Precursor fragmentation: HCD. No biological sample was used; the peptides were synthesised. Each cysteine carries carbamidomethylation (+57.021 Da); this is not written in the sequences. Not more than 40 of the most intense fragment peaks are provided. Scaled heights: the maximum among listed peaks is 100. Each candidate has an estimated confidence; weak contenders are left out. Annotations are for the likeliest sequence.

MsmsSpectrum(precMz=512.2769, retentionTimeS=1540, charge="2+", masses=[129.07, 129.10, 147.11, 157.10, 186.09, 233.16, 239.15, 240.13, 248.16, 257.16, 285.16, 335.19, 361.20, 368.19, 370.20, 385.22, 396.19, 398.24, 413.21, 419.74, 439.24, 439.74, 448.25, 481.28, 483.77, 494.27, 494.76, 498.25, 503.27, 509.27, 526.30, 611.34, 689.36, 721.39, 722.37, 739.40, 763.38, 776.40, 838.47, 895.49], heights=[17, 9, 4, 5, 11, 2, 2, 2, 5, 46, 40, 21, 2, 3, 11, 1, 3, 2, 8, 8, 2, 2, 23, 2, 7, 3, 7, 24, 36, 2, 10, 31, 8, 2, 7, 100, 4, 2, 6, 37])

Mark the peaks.
147.11 y1 +K, 248.16 y2 +T, 335.19 y3 +S, 498.25 y4 +Y, 611.34 y5 +L, 739.40 y6 +Q, 370.20 y6(2+), 838.47 y7 +V, 419.74 y7(2+), 895.49 y8 +G, 448.25 y8(2+), 483.77 y9(2+) +A, 129.07 b2 +GA, 186.09 b3 +G, 285.16 b4 +V, 413.21 b5 +Q, 526.30 b6 +L, 689.36 b7 +Y, 776.40 b8 +S, 129.10 y1-H2O, 721.39 y6-H2O, 722.37 y6-NH3, 361.20 y6-H2O(2+), 439.24 y8-H2O(2+), 439.74 y8-NH3(2+), 396.19 b5-NH3, 509.27 b6-NH3, 257.16 a4, 385.22 a5, 503.27 precursor-H2O(2+), 157.10 internal GV, 398.24 internal GVQL

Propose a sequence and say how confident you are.
GAGVQLYSTK
Match confidence: 99%